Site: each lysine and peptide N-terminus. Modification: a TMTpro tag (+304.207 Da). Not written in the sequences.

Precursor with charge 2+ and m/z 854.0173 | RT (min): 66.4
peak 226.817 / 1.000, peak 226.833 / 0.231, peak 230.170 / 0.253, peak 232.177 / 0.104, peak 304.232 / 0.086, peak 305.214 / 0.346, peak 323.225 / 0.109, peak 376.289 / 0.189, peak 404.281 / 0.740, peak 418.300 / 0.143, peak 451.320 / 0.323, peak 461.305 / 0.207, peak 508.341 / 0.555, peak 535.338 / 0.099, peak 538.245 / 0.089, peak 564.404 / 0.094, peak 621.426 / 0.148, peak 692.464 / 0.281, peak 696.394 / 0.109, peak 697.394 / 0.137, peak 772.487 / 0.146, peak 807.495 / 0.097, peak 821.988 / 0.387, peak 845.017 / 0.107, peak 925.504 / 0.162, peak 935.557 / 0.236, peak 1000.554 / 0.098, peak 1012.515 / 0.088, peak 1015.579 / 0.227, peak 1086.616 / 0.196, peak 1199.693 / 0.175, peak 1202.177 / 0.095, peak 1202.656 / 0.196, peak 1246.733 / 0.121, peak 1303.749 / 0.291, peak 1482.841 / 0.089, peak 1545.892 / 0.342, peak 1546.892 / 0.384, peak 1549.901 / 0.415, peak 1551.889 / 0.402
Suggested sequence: VGPTLGADAIGK (confidence 0.99)
Modified residues: only the fixed ones
Elemental formula: C64[13C]14H133N15[15N]4O22
Precursor mass error: -1.4 ppm
Backbone bonds with an ion: 8 of 11
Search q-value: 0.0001
From protein: Protein translocase subunit SecD (secD, Q6MKZ2)
Position in protein: 391-402
Taxon: Bdellovibrio bacteriovorus
Precursor neutral mass: 1706.020 Da
Stretches of unproven order: P3-L5, G6-A7
Annotation:
  305.214 cleaved tag
  376.289 a1
  404.281 b1
  451.320 y1
  461.305 b2
  508.341 y2
  621.426 y3
  692.464 y4
  772.487 b5
  807.495 y5
  845.017 precursor-H2O^2
  935.557 y7
  1015.579 b8
  1086.616 b9
  1199.693 b10
  1246.733 y10
  1303.749 y11

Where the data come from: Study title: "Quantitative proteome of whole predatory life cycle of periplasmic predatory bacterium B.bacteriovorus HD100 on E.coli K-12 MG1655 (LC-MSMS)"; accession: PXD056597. Species of origin: Bdellovibrio bacteriovorus HD100. Sample details: strain: HD100 and K-12 MG1655; material: cell pellet; genotype: wild type; medium: Ca/HEPES buffer. The proteins underwent trypsin digestion. Mass spectrometer: Orbitrap Fusion Lumos.